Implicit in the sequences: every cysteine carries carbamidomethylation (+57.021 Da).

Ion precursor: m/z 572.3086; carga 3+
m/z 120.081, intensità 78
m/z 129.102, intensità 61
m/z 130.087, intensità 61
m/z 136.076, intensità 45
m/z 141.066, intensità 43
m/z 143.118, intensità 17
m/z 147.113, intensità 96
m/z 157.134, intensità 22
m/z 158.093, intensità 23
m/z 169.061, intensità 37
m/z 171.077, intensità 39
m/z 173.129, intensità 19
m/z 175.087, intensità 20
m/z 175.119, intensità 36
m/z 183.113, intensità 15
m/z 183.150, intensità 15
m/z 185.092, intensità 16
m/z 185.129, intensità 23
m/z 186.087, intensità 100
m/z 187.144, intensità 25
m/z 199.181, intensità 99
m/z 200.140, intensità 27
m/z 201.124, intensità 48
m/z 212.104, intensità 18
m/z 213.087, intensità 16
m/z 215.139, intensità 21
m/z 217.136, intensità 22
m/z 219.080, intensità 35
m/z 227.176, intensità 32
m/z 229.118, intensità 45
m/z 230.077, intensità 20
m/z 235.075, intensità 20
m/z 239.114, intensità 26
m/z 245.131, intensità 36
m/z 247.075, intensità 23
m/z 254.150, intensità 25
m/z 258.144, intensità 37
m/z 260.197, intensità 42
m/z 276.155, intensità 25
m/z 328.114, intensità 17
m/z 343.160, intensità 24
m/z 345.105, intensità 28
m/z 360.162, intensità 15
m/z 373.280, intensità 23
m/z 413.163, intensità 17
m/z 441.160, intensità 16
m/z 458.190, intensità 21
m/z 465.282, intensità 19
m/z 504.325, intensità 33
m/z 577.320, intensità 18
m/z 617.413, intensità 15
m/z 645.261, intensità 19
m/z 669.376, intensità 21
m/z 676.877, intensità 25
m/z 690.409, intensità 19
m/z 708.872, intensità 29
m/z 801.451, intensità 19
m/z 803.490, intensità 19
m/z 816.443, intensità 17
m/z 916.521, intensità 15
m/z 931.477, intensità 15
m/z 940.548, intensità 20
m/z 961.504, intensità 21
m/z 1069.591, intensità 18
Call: ANISM(+15.99)IEHLLTTVEK [almost certain, 99%]
Mods: oxidation on M5 | Monoisotopic mass: 1713.8971 Da | Share of listed intensity explained: 32% | Taxon: Caenorhabditis elegans | Observed mass: 1713.904 Da
What each peak is: y1-H2O = 129.10, y1-NH3 = 130.09, y1 = 147.11, a2 = 158.09, b2-NH3 = 169.06, b2 = 186.09, y2-H2O = 258.14, y2 = 276.16, HLLT internal = 465.28, y5 = 577.32, y12-CH4SO 2+ = 676.88, y6 = 690.41, y12 2+ = 708.87, y7 = 803.49, y8 = 940.55, y9 = 1069.59

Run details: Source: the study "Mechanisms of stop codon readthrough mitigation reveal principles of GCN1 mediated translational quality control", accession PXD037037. Species in the dataset: Caenorhabditis elegans and Homo sapiens. Enzyme used for proteolysis: trypsin. Which instrument and fragmentation? Q Exactive HF and HCD.